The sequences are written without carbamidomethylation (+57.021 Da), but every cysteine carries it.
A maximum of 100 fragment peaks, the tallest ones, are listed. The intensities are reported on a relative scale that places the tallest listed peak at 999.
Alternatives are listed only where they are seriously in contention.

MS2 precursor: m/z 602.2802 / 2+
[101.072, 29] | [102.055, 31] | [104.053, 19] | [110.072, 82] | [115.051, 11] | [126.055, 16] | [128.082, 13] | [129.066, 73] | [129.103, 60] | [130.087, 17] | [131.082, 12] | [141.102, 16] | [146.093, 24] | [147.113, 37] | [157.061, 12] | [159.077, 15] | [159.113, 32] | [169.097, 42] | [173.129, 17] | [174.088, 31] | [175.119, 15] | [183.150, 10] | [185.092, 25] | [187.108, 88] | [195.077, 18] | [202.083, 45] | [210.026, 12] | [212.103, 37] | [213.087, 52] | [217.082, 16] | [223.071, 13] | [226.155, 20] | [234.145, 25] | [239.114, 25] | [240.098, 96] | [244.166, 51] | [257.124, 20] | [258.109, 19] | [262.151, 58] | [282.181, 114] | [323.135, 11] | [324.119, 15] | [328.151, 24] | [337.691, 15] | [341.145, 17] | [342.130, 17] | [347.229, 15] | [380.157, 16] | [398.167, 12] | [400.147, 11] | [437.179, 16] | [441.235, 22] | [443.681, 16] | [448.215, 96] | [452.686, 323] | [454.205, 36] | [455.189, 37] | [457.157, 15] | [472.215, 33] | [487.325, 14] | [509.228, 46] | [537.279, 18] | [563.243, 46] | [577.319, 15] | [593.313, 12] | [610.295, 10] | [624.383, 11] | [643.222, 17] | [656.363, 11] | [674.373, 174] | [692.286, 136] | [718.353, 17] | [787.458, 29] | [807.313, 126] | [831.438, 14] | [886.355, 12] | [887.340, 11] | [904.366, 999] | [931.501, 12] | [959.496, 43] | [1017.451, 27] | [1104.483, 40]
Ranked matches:
  VSIPDEDGESR: secure
Mods: none
Formula: C48H78N14O22
Intensity explained: 61%
Cleavages seen: 9 of 10
Protein: Uncharacterized protein C14orf93 (C14orf93, Q9H972)
Measured neutral mass: 1202.546 Da
Assignments: y1+ (175.119) | y2+ (262.151) | y4+ (448.215) | y5+ (563.243) | y6+ (692.286) | y7+ (807.313) | y8+ (904.366) | y8++ (452.686) | y9+ (1017.451) | y9++ (509.228) | y10+ (1104.483) | b2+ (187.108) | y8-H2O+ (886.355) | y8-NH3+ (887.340) | y8-H2O++ (443.681) | b2-H2O+ (169.097) | b3-H2O+ (282.181) | a2+ (159.113) | int(PD-CO) (185.092) | int(PD) (213.087) | int(ES) (217.082) | int(PDE-H2O) (324.119) | int(PDE) (342.130) | int(PDED) (457.157) | int(PDEDGE) (643.222) | imm E (102.055)

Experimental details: Organism of origin: Homo sapiens. Deep site-specific mapping of SUMO2/3 acceptor lysines in human U2OS cells using a lysine-deficient (K0) SUMO enrichment strategy, with analysis of co-modification by phosphorylation and other PTMs. Replicate preparations in several series were analysed both unfractionated and as peptide fractions. Conditions of this sample: strain: U2OS; material: cells; method: Q Exactive HF. Cleaved with trypsin. For these spectra the fragmentation method was HCD.